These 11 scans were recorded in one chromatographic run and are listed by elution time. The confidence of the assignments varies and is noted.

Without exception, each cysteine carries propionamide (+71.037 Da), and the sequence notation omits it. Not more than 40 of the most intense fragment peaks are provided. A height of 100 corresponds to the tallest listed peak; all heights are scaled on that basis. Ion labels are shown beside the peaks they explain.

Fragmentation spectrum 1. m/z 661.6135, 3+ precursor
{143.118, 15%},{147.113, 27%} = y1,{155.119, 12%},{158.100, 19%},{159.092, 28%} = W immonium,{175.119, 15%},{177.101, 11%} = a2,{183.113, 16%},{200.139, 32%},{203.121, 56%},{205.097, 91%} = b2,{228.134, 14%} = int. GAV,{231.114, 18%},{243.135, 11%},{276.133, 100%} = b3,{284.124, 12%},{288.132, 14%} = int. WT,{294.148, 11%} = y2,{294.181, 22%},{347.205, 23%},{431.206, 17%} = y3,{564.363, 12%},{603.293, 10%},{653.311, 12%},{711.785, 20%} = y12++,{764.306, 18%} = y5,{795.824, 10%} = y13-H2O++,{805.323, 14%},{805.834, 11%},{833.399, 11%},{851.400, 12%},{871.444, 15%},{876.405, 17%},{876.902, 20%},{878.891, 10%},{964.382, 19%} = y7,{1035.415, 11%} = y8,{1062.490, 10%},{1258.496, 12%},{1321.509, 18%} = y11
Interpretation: FGAVWTGDNAAEW(+31.99)DHM(+15.99)K (prob. 85%)

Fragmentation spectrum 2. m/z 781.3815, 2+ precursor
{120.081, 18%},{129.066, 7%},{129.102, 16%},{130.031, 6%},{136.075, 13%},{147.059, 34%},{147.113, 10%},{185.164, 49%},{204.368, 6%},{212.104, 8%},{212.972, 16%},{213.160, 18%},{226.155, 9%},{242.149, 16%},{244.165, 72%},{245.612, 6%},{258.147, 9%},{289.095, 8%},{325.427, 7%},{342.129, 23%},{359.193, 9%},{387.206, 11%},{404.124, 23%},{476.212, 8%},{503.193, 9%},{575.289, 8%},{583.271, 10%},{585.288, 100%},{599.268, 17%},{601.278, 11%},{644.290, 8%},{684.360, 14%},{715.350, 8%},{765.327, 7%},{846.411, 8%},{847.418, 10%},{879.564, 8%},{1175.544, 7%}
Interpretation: no confident match

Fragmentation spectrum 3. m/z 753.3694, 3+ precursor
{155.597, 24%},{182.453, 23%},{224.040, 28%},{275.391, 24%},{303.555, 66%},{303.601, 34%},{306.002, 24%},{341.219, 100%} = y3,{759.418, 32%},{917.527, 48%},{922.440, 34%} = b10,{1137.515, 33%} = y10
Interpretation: GVHNSEGLAGVVCYTESAAPPK via the M+1 peak (prob. 60%)

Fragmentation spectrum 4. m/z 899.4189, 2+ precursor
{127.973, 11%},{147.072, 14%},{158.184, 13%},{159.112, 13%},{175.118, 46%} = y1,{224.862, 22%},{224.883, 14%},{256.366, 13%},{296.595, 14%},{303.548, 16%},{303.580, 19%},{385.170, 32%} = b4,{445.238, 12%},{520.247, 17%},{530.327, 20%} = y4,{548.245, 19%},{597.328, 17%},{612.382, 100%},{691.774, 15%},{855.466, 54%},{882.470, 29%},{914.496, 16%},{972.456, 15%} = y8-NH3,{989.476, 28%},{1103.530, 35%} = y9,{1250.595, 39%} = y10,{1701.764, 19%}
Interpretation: PSAEYFNSQEDLLER (prob. 90%)

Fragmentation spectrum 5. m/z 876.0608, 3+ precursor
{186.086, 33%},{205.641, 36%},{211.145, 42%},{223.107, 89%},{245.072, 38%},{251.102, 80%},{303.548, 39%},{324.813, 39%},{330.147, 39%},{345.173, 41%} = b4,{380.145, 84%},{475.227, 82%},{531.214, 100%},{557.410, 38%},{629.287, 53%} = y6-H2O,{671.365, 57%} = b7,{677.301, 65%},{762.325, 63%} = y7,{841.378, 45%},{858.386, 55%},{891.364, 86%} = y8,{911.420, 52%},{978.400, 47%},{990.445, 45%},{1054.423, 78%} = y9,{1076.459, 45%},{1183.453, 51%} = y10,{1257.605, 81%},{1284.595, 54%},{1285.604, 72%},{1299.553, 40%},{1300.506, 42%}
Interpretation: STGVVNIPAAECLDEYEDDEAGQK via the M+2 peak (prob. 90%)

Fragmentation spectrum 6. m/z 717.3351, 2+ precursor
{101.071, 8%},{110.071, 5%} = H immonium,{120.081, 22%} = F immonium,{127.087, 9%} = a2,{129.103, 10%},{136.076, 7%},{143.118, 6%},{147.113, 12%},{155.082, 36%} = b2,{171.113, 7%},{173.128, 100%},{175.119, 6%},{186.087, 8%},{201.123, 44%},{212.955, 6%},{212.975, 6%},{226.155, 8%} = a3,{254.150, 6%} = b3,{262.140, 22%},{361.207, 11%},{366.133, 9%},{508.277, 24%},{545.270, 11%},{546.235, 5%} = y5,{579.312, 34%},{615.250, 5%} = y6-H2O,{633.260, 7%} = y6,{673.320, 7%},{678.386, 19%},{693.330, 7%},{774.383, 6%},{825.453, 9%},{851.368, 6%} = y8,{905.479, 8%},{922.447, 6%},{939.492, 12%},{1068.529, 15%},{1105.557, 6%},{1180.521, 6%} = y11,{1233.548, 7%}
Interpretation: GPVTDLAFSHDGAF (prob. 80%)

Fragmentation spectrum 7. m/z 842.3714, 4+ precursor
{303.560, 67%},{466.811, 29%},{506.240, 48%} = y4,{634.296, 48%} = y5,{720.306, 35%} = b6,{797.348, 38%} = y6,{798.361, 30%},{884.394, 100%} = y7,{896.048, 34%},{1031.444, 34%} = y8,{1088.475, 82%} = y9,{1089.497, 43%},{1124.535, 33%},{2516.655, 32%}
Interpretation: SEFDQIDTSNPN(+0.98)CVVIADAGEGFSYQNMNK via the M+1 peak (prob. 20%); SEFDQIDTSN(+0.98)PNCVVIADAGEGFSYQNMNK via the M+1 peak (prob. 20%); SEFDQIDTSNPNCVVIADAGEGFSYQNMNK via the M+2 peak (prob. 15%)
A deamidated peptide is hard to tell from a heavier isotope of the unmodified one.

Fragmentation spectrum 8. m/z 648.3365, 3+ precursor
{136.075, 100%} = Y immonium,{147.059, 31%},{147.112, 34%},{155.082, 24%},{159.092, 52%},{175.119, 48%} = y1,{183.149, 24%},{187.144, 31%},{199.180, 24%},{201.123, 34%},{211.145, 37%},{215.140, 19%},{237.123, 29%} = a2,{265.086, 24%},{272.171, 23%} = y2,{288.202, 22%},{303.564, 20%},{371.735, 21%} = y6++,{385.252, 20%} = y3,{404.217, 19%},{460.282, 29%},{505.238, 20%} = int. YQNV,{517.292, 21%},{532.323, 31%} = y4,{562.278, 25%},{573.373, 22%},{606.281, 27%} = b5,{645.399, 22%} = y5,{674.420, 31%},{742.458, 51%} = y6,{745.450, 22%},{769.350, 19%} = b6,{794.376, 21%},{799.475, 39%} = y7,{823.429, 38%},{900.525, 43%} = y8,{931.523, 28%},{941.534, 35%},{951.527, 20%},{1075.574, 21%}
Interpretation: TYQNVYVCTGPLFLPR via the M+1 peak (prob. 99%)

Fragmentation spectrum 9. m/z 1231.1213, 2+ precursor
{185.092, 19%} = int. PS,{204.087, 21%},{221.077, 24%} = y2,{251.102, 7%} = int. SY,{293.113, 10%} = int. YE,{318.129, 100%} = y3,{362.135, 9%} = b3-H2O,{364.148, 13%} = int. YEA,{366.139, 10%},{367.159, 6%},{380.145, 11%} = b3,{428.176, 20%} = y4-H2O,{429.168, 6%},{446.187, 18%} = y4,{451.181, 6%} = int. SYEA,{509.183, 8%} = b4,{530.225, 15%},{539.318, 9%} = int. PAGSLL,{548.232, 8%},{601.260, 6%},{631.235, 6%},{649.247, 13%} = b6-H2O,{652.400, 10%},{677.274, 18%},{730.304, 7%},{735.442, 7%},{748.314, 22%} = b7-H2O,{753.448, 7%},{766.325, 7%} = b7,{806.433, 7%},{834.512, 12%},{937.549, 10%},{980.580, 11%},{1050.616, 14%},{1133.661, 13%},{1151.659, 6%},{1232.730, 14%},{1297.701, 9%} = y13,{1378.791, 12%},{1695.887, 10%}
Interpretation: ESYEASVPISTPAGSLLLTVQPSD (prob. 90%)

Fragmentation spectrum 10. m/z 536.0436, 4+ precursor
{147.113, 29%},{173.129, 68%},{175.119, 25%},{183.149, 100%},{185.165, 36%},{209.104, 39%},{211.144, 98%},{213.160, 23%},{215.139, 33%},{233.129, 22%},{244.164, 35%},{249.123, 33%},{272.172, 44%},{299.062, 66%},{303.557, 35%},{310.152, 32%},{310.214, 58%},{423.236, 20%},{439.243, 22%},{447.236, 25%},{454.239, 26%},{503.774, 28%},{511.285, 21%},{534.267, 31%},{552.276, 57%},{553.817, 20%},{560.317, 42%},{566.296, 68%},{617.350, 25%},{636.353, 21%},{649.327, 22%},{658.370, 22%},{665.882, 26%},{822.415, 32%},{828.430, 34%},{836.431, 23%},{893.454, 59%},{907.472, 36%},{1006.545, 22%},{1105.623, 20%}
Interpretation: unidentified

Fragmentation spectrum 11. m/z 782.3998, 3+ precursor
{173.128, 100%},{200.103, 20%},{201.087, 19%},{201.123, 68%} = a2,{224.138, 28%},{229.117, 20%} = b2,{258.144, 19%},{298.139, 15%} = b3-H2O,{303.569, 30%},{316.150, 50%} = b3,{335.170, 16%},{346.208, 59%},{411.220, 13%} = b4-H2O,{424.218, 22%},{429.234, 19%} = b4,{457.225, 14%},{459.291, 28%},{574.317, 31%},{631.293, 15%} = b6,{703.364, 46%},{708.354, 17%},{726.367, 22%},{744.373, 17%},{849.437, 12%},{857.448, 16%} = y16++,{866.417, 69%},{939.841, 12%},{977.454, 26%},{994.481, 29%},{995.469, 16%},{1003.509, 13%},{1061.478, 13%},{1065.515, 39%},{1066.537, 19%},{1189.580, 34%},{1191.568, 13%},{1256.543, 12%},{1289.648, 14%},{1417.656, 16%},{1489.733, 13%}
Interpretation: DLSLDSPGQPSKGGFPERTLSR via the M+1 peak (prob. 60%)

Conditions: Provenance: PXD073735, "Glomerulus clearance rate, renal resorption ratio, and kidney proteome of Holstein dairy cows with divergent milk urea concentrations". Sampled organism(s): Bos taurus. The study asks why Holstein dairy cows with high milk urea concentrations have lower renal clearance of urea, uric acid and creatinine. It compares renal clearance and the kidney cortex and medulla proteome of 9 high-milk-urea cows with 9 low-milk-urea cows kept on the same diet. Recorded for this sample: strain: German Holstein; material: kidney cortex and medulla; medium: total mixed ration, 15% crude protein. The digest was prepared with trypsin. The mass spectrometer used for acquisition was Q Exactive HF.